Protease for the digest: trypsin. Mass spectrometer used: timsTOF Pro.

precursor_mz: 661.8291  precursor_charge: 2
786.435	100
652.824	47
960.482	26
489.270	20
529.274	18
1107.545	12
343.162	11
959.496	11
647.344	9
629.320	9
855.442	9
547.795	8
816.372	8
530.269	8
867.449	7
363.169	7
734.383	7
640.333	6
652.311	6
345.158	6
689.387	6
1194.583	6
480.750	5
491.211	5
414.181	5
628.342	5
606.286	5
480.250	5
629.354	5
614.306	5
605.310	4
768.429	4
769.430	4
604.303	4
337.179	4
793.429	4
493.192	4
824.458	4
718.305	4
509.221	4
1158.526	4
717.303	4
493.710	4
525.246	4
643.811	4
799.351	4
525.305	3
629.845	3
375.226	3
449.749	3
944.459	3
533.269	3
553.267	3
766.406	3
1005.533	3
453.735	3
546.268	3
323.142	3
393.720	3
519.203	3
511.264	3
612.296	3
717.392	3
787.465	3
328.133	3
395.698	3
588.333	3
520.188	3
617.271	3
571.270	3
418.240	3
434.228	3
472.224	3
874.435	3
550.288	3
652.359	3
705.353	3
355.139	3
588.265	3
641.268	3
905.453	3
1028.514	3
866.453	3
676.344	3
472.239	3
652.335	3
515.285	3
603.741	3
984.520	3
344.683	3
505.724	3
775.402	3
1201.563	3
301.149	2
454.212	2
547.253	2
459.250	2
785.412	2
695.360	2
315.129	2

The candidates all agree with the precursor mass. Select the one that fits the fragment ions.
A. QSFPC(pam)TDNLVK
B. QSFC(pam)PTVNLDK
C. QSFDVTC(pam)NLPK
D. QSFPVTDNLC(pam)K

The peptide is QSFC(pam)PTVNLDK (B). Looking at matched b and y ions, we get 7 for A, 11 for B, 5 for C and 5 for D.

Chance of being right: 0.99
Fragment annotation:
375.226 → y3
489.270 → y4
588.333 → y5
689.387 → y6
786.435 → y7
393.720 → y7^2+
960.482 → y8
480.750 → y8^2+
1107.545 → y9
1194.583 → y10
363.169 → b3
472.239 → y4-17
768.429 → y7-18
472.224 → y8-17^2+
345.158 → b3-18
519.203 → b4-18
520.188 → b4-17
717.303 → b6-18
816.372 → b7-18
1158.526 → b10-18
652.824 → precursor-18^2+
343.162 → int NLD
525.305 → int PTVNL
640.333 → int PTVNLD
769.430 → y7-18 M+1